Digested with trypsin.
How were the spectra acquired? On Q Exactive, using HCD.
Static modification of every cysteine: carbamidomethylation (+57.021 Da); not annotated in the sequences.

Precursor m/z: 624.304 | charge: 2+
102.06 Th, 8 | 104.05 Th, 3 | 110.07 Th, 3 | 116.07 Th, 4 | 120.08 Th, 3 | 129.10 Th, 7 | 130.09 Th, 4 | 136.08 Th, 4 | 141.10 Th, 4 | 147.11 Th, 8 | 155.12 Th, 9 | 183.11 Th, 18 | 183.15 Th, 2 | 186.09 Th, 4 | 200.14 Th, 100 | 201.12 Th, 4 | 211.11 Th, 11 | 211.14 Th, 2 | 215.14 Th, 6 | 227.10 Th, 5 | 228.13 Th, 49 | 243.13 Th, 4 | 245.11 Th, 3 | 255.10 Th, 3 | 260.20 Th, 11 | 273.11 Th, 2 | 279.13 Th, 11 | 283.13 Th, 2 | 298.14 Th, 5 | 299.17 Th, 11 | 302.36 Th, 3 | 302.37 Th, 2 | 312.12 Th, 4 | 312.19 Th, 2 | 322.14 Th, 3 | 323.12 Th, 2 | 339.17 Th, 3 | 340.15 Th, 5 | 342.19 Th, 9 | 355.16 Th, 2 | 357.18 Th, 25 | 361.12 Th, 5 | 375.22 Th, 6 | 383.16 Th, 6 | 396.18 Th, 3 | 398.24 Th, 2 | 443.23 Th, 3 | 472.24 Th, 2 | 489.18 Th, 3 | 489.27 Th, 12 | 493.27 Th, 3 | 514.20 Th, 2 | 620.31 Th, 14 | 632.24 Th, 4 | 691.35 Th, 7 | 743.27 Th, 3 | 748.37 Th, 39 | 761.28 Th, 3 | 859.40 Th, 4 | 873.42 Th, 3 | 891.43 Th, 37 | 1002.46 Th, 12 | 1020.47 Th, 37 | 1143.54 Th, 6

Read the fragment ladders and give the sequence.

The precursor ion (m/z 624.304, charge 2+) has a neutral mass of 1246.593 Da.

The y ladder begins at 19.018 (water plus a proton) and is read from the C-terminus:
y1 147.11: +128.09 = K
y2 260.20: +113.09 = L/I
y3 375.22: +115.02 = D
y4 489.27: +114.05 = N
y5 620.31: +131.04 = M
y6 691.35: +71.04 = A
y7 748.37: +57.02 = G
y8 891.43: +143.06 = E(+14.02)
y9 1020.47: +129.04 = E
The whole peptide (MH+) lies 227.13 above the last y ion, matching a gap that may be A + R, or L/I + N, or Q + V (this step gives no order)

In the b series, reading runs from the N-terminus and begins at a proton (1.007):
b2 228.13: +227.12 = a gap that may be A + R, or L/I + N, or Q + V (this step gives no order)
b3 357.18: +129.05 = E

Putting the steps together: <gap 227.12>EE[Methyl]GAMNDLK. This is not a full sequence. Leu and Ile weigh the same, so both are written L.

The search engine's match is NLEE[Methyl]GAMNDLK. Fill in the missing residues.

227.12 = NL (calculated 227.127)
Its calculated mass is 1246.586 Da, and the precursor gives 1246.593.

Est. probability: 0.90
Peak assignments:
immonium E: 102.06
immonium M: 104.05
y1-H2O: 129.10
y1-NH3: 130.09
y1: 147.11
a2: 200.14
b2-NH3: 211.11
int. LE-CO: 215.14
b2: 228.13
int. LE: 243.13
int. EE[Methyl]-CO: 245.11
int. EE[Methyl]-H2O: 255.10
y2: 260.20
int. EE[Methyl]: 273.11
b3-H2O: 339.17
b3-NH3: 340.15
b3: 357.18
int. MND: 361.12
y3: 375.22
y4-NH3: 472.24
y4: 489.27
y5: 620.31
y6: 691.35
y7: 748.37
y8-H2O: 873.42
y8: 891.43
y9-H2O: 1002.46
y9: 1020.47